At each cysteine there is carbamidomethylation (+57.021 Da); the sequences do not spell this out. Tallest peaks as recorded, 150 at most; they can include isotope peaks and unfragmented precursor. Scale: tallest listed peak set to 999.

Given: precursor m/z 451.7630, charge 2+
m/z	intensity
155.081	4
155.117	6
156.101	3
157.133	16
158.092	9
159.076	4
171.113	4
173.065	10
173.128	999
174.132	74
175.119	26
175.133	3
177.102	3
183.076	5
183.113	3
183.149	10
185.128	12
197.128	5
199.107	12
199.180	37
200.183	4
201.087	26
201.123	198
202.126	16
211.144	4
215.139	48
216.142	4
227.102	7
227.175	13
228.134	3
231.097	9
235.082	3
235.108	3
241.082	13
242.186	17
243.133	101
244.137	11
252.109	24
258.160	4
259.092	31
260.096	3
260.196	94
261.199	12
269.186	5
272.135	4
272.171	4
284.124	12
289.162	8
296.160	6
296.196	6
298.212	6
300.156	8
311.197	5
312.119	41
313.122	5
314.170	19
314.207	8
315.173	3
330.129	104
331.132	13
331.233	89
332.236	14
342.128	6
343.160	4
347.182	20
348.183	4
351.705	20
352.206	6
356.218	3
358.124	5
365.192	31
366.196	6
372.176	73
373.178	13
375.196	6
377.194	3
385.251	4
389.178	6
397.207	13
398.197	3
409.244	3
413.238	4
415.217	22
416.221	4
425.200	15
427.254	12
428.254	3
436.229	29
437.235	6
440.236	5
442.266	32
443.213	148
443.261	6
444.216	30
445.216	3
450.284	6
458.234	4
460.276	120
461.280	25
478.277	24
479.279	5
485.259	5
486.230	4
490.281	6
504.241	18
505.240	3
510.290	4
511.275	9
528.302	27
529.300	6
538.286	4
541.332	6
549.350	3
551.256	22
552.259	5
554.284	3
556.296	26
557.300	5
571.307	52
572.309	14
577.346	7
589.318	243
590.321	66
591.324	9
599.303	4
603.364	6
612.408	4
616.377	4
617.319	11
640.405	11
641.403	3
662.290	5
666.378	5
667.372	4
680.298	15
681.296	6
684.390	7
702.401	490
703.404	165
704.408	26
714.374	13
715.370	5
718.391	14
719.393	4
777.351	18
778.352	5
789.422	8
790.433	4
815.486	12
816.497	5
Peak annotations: 157.133 internal AL-CO, 173.128 a2, 174.132 a2 iso1, 175.133 a2 iso2, 183.076 internal EA-H2O, 183.113 b2-H2O, 185.128 internal AL, 199.180 internal LI-CO, 200.183 internal LI-CO iso1, 201.087 internal EA, 201.123 b2, 202.126 b2 iso1, 215.139 internal IE-CO, 216.142 internal IE-CO iso1, 227.175 internal LI, 231.097 internal EE-CO, 241.082 internal EE-H2O, 243.133 internal IE, 244.137 internal IE iso1, 259.092 internal EE, 260.096 internal EE iso1, 260.196 y2, 261.199 y2 iso1, 296.160 internal EAL-H2O, 296.196 b3-H2O, 312.119 internal EEA-H2O, 313.122 internal EEA-H2O iso1, 314.170 internal EAL, 314.207 b3, 315.173 internal EAL iso1, 330.129 internal EEA, 331.132 internal EEA iso1, 331.233 y3, 332.236 y3 iso1, 351.705 y6²⁺, 352.206 y6²⁺ iso1, 356.218 internal LIE, 372.176 internal IEE, 373.178 internal IEE iso1, 442.266 y4-H2O, 443.213 internal IEEA, 444.216 internal IEEA iso1, 445.216 internal IEEA iso2, 460.276 y4, 461.280 y4 iso1, 485.259 internal LIEE, 554.284 b5-H2O, 571.307 y5-H2O, 572.309 y5-H2O iso1, 589.318 y5, 590.321 y5 iso1, 591.324 y5 iso2, 684.390 y6-H2O, 702.401 y6, 703.404 y6 iso1, 704.408 y6 iso2, 815.486 y7, 816.497 y7 iso1
Putative peptide: SLIEEALK [near certain]
Mods: none; Formula: C40H71N9O14; Theoretical neutral mass: 901.5120 Da; Matched intensity: 82%; Bond coverage: 6 of 7; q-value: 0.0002; From protein: Parvulin-like PPIase (SPO2456, Q5LQN2); Protein's organism: Ruegeria pomeroyi; Residues the ladder does not order: L7-K8
Apparently also in the isolation window: KLGLEVPLEAER/3 at m/z 451.93, with 175.119 y1, 242.186 b2, 375.196 y3, 504.241 y4, 541.332 b5, 640.405 b6, 714.374 y6

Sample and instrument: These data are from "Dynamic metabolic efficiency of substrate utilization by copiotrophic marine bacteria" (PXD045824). The study covers Alteromonas macleodii and Ruegeria pomeroyi DSS-3. The sample: strain: DSS-3; material: cells; medium: acetate. The enzyme used for digestion was trypsin. The mass spectrometer was Orbitrap Fusion.